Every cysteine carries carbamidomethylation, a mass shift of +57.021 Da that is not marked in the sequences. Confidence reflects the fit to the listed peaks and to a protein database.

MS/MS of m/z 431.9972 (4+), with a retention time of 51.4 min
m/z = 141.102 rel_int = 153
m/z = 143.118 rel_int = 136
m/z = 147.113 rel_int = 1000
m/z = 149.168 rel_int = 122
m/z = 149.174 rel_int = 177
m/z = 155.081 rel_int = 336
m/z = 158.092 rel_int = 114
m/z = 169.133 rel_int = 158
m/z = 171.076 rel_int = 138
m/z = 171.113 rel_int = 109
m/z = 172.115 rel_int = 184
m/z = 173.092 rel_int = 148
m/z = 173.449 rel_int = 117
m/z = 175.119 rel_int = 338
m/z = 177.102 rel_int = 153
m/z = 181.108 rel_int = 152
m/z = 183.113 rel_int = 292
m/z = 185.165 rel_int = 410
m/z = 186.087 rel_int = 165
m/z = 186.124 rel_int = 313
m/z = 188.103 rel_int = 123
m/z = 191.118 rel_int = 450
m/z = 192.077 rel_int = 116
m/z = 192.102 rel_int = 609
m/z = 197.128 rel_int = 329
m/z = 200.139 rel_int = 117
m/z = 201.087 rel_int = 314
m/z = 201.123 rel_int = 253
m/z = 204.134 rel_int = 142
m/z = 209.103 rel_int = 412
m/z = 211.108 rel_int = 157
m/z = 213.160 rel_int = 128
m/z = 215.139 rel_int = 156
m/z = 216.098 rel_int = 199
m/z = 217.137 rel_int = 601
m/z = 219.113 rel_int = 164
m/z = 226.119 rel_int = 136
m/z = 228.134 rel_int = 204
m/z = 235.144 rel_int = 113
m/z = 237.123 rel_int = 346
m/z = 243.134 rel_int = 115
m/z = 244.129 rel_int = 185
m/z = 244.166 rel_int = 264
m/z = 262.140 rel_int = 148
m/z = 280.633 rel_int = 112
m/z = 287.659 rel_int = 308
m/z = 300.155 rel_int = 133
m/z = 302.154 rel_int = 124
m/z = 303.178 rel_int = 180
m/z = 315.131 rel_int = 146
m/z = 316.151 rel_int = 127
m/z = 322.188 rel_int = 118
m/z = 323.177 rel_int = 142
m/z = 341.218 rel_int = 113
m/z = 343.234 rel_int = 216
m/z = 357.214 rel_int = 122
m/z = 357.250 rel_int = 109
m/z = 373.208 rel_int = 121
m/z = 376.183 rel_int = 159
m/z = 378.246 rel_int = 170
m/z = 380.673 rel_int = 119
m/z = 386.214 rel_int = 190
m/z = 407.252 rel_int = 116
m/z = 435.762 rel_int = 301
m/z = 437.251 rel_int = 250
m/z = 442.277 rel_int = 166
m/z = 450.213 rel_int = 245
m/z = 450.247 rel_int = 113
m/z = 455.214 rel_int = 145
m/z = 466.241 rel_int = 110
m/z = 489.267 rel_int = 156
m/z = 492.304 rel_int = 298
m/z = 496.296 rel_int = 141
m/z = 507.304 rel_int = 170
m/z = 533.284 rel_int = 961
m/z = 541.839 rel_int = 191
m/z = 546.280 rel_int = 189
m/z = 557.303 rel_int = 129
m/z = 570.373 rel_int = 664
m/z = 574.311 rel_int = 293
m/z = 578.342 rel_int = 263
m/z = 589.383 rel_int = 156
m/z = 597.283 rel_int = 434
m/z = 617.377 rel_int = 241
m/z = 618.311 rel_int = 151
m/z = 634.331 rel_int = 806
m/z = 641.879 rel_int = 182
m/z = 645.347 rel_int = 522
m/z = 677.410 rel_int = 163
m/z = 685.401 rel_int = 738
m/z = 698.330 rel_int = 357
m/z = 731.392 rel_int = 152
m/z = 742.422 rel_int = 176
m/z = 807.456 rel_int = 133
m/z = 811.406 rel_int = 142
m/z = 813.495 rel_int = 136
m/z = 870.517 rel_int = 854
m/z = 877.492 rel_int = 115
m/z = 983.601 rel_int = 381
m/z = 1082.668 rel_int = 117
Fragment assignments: y1 147.113, y3 357.250, y5 570.373, y6 685.401, y7 813.495, y7²⁺ 407.252, y8 870.517, y8²⁺ 435.762, y9 983.601, y9²⁺ 492.304, y10 1082.668, y10²⁺ 541.839, y12²⁺ 641.879, b2 228.134, b14³⁺ 489.267, b2-NH3 211.108, a2 200.139, internal-AEV 300.155, internal-NAE 315.131
ID: INTNAEVLGKN[Deamidated]GRPIK, 99%
Modified residues: deamidation on N11
Chemical formula: C74H129N23O24
Error: +0.9 ppm
Matched intensity: 25%
From protein: Urocanate reductase (HMPREF0397_1462, D5RE27)
Location: 517-532
Protein's organism: Fusobacterium nucleatum
Residues the ladder does not order: I1-N2, T3-N4, A5-E6, G12-R13

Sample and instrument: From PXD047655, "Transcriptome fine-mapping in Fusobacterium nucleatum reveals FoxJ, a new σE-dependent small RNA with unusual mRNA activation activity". This one is from Fusobacterium nucleatum subsp. nucleatum ATCC 23726. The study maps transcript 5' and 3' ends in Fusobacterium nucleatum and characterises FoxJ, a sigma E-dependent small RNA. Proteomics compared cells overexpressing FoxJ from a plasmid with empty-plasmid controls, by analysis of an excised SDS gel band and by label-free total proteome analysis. Sample details: strain: ATCC 23726; material: cells; genome: NZ_CP028109.1. The peptides result from digestion with trypsin. Setup: Orbitrap Fusion, HCD.